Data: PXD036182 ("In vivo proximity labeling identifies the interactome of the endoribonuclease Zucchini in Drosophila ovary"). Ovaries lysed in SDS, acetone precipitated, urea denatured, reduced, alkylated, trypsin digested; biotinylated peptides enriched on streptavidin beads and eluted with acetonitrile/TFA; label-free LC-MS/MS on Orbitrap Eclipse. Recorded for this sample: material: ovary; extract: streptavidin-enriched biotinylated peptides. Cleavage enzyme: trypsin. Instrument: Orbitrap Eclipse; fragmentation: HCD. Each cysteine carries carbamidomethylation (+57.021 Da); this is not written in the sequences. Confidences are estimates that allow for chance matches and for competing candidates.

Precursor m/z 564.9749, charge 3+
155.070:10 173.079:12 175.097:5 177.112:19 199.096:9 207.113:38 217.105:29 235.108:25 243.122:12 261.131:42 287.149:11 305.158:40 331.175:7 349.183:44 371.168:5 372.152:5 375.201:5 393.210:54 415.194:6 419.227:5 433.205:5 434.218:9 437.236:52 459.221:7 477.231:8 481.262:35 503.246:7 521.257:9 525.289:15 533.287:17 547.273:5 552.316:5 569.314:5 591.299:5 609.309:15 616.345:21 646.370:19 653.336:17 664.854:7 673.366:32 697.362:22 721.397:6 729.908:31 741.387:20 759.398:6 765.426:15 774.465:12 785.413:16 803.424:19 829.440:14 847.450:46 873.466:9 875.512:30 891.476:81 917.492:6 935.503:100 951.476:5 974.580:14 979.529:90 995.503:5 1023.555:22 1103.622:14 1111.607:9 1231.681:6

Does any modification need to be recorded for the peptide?
No, none.

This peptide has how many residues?
A total of 15 residues.

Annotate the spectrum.
434.22 y3; 533.29 y4; 646.37 y5; 774.47 y6; 875.51 y7; 974.58 y8; 1103.62 y9; 552.32 y9²⁺; 1231.68 y11; 616.35 y11²⁺; 673.37 y12²⁺; 729.91 y13²⁺; 765.43 y14²⁺; 235.11 b2; 664.85 y12-NH3²⁺; 721.40 y13-NH3²⁺; 207.11 a2; 372.15 internal NGAE

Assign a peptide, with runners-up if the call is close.
YALNGAEVTKIVMQR (99%)

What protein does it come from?
Small ribosomal subunit protein eS4 (RpS4, P41042), residues 54 to 68.

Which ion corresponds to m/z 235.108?
The ion observed at m/z 235.108 is b2. It represents the first 2 residues (YA), charge 1+.

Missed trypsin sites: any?
Count: 1. Location: after K10.